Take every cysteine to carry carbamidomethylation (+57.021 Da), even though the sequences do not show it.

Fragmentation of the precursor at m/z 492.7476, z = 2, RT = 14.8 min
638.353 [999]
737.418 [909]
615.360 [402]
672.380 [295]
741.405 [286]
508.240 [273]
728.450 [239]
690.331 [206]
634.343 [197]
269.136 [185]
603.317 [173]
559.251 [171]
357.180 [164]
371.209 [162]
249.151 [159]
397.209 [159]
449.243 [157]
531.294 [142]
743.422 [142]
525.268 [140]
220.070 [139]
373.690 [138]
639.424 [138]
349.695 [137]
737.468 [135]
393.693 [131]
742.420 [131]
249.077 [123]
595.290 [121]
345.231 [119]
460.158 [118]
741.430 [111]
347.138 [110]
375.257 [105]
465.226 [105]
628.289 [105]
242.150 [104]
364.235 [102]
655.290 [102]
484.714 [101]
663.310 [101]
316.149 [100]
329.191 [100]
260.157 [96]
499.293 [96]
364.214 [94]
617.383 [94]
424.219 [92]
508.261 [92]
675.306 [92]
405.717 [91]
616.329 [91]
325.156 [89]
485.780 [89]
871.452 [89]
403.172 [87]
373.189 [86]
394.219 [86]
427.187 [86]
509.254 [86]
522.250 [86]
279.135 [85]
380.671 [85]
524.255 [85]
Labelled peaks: y3 +SYK (397.209), y4 +Q (525.268), y5 +I (638.353), y6 +V (737.418), b3 +SCV (347.138), b6 +IQS (675.306), y4-NH3 (508.240), int. CVI (373.189)
Leading candidate: SCVIQSYK (confidence 0.99)
Formula: C42H69N11O14S | Explained intensity: 27% | Cleavages seen: 5 of 7 | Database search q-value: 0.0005 | Neutral mass: 983.481 Da

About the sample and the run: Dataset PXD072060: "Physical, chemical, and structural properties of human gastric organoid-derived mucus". Species listed for the study: Homo sapiens and Sus scrofa domesticus. Peptides were generated by digestion with trypsin. MS used: Bruker Daltonics timsTOF series.